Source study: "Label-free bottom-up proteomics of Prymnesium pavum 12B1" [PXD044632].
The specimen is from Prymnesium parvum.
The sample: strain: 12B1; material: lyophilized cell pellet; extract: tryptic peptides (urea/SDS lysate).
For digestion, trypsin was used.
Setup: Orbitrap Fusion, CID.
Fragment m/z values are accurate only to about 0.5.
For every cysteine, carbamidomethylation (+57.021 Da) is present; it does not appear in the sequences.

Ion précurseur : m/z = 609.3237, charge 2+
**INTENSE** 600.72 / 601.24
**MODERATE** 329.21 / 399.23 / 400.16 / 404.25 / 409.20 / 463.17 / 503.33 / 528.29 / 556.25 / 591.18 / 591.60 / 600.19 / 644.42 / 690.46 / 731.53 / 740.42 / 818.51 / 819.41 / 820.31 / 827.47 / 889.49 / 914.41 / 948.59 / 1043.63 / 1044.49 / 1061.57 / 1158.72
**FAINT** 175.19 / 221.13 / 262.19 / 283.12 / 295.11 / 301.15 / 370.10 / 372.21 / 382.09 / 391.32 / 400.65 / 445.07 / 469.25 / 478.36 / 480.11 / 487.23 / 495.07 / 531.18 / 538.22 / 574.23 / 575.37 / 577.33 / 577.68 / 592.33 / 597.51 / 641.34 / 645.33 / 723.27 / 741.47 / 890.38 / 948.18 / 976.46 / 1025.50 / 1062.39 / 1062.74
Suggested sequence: RIEEIVSSER
P(correct): 99%
Other possibilities: none in contention
PTMs: none; Formula: C50H88N16O19; Monoisotopic mass: 1216.6412 Da; Precursor mass error: -6.8 ppm; Species: Prymnesium parvum; Observed mass: 1216.633 Da
Peak labels:
175.19: y(1)
382.09: b(3)-NH3
391.32: y(3)
399.23: b(3)
478.36: y(4)
528.29: b(4)
577.33: y(5)
600.72: precursor-H2O^2
601.24: precursor-NH3^2
641.34: b(5)
690.46: y(6)
740.42: b(6)
741.47: b(6) isotope
819.41: y(7)
820.31: y(7) isotope
827.47: b(7)
914.41: b(8)
948.59: y(8)
1025.50: b(9)-H2O
1043.63: b(9)
1061.57: y(9)
1062.39: y(9) isotope